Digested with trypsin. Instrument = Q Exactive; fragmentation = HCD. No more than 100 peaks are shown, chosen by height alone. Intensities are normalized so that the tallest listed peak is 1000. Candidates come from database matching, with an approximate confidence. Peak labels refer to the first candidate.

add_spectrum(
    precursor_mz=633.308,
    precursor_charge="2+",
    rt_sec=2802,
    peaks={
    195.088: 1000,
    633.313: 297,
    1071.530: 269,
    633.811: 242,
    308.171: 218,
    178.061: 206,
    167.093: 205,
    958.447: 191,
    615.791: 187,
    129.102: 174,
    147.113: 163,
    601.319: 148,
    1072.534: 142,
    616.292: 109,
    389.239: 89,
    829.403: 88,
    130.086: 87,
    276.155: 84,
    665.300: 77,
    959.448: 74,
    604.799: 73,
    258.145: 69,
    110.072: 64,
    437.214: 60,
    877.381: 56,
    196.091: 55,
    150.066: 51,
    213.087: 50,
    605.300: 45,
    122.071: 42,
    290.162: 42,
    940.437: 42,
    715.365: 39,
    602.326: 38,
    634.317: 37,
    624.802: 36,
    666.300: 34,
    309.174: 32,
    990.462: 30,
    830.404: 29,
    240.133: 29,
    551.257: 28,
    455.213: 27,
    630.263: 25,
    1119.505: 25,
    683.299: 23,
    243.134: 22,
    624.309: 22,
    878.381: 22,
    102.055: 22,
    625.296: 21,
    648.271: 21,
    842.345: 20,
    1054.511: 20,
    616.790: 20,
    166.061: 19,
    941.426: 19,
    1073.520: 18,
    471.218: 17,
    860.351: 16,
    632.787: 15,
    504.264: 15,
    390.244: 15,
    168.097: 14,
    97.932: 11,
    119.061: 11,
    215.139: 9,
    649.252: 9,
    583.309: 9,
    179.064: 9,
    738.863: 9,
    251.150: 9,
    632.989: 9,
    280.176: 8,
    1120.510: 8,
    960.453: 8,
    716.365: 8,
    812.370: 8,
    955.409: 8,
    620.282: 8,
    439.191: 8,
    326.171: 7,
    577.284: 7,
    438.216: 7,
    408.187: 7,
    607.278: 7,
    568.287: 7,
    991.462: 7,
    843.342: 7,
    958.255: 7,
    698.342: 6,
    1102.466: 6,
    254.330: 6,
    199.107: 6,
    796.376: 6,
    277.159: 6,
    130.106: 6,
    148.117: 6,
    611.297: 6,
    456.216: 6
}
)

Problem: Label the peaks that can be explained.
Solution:
147.113 → y1
276.155 → y2
389.239 → y3
504.264 → y4
601.319 → y5
715.365 → y6
829.403 → y7
958.447 → y8
1071.530 → y9
604.799 → y10++
195.088 → b2
308.171 → b3
437.214 → b4
551.257 → b5
665.300 → b6
877.381 → b8
439.191 → b8++
990.462 → b9
1119.505 → b10
129.102 → y1-H2O
130.086 → y1-NH3
258.145 → y2-H2O
583.309 → y5-H2O
940.437 → y8-H2O
941.426 → y8-NH3
471.218 → y8-NH3++
1054.511 → y9-NH3
290.162 → b3-H2O
648.271 → b6-NH3
860.351 → b8-NH3
167.093 → a2
280.176 → a3
624.309 → precursor-H2O++
624.802 → precursor-NH3++
633.313 → precursor++
213.087 → int. PD
215.139 → int. LE-CO
243.134 → int. LE
251.150 → int. HL
326.171 → int. PDL
455.213 → int. PDLE
102.055 → Imm-E
110.072 → Imm-H
130.106 → y1-H2O isotope
148.117 → y1 isotope
168.097 → a2 isotope
196.091 → b2 isotope
277.159 → y2 isotope
309.174 → b3 isotope
390.244 → y3 isotope
438.216 → b4 isotope
456.216 → int. PDLE isotope
602.326 → y5 isotope
605.300 → y10++ isotope
633.811 → precursor++ isotope
634.317 → precursor++ 2nd isotope
666.300 → b6 isotope
716.365 → y6 isotope
830.404 → y7 isotope
878.381 → b8 isotope
959.448 → y8 isotope
960.453 → y8 2nd isotope
991.462 → b9 isotope
1072.534 → y9 isotope
1120.510 → b10 isotope

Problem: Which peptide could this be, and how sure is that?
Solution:
1. GHLENNPDLEK, firm